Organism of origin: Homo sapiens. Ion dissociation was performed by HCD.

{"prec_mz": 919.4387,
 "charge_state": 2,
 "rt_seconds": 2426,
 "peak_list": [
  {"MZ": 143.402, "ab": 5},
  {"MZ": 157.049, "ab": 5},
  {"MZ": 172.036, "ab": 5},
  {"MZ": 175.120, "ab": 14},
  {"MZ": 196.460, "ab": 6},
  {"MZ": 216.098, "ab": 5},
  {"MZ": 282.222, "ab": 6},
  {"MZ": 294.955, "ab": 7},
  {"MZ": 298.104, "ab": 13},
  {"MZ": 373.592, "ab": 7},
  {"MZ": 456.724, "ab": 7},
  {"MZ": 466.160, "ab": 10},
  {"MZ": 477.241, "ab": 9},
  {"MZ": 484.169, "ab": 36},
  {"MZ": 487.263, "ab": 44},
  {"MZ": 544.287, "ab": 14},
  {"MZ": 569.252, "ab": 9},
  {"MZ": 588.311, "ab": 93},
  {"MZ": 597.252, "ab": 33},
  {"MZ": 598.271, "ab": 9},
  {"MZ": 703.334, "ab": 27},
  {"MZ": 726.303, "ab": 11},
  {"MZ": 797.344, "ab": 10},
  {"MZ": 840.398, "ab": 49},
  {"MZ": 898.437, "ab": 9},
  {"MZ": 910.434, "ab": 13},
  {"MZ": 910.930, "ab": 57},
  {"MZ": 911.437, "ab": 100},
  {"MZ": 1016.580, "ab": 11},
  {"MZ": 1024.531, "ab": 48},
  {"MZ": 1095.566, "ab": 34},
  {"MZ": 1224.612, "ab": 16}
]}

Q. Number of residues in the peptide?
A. Peptide length = 17 residues.

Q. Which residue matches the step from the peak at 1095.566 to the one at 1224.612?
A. A residue mass of 129.043, that of glutamate (E), matches the observed gap of 129.046.

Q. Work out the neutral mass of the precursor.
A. It comes to 1836.863 Da, via (m/z − 1.00728) × 2.

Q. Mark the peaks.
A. y1 at 175.120, y4 at 487.263, y5 at 588.311, y6 at 703.334, y7 at 840.398, y8 at 911.437, y9 at 1024.531, y10 at 1095.566, y11 at 1224.612, b3-NH3 at 298.104, b5-NH3 at 484.169, b6-NH3 at 597.252, b7-NH3 at 726.303, b8-NH3 at 797.344, p-H2O++ at 910.434, p-NH3++ at 910.930, int. SQ at 216.098

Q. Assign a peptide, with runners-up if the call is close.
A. QGEEGLEALAHDTPSQR (prob. 99%)

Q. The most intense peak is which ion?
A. The annotation at m/z 911.437 is y8, which stands for the last 8 residues (AHDTPSQR), charge 1+.

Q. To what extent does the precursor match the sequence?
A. The error is +1.4 ppm, given a calculated m/z of 919.4374.